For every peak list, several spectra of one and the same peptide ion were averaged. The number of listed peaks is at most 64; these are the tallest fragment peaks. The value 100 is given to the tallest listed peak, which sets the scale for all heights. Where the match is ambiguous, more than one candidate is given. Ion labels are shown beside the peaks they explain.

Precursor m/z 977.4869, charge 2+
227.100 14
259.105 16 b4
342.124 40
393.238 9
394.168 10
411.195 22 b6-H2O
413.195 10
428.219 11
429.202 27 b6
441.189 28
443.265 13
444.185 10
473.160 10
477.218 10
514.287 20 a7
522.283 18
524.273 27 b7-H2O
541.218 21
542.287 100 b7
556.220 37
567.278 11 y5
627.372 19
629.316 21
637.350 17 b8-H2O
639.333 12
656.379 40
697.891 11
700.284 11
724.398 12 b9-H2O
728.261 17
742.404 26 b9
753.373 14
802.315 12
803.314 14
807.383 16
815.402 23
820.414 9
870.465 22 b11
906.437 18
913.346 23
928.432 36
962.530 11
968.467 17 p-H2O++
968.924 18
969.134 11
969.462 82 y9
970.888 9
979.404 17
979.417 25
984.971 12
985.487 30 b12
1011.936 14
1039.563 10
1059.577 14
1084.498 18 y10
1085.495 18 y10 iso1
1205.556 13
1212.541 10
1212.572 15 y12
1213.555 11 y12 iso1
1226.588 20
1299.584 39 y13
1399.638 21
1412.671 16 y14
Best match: SGGGGLLISGADPYAAYASAR
Match confidence: 0.90
Close rivals: nothing close
Chemical formula: C85H132N24O29
Theoretical neutral mass: 1952.9592 Da
Bond coverage: 8 of 20
Stretches of unproven order: S1-G4, G5-L6, G10-A11, P13-A16, Y17-R21

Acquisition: Sample from Zea mays. Tandem mass spectra were obtained by CID.